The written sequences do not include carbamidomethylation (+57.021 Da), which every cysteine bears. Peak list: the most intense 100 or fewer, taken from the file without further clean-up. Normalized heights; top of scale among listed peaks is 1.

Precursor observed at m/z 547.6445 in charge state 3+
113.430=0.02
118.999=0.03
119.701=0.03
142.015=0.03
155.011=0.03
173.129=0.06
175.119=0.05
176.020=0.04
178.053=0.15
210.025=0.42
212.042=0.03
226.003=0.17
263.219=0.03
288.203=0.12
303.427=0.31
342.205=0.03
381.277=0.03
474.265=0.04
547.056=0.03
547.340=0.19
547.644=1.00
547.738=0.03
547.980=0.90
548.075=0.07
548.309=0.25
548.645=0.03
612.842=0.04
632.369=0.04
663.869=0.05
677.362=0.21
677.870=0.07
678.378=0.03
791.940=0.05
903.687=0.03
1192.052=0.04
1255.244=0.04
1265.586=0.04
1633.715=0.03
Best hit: RRIQELNSGIGELR
Match confidence: 0.90
Other possibilities: nothing close
Elemental formula: C68H121N25O22
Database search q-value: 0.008
Order taken from the database: R1-E5, L6-I10
Assignments: 175.12 is y1, 288.20 is y2, 342.21 is b5^2+, 474.27 is y4, 547.64 is precursor^3+, 547.98 is precursor^3+ M+1, 612.84 is b11^2+, 677.36 is b12^2+, 677.87 is b12^2+ M+1

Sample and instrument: The biological material was derived from Drosophila virilis. Conditions of this sample: treatment: FLAG pull-down of MSL2vir-FLAG; extract: anti-FLAG affinity purification, on-bead tryptic digest. Cleaved with trypsin. Acquisition details: instrument Q Exactive HF, fragmentation HCD.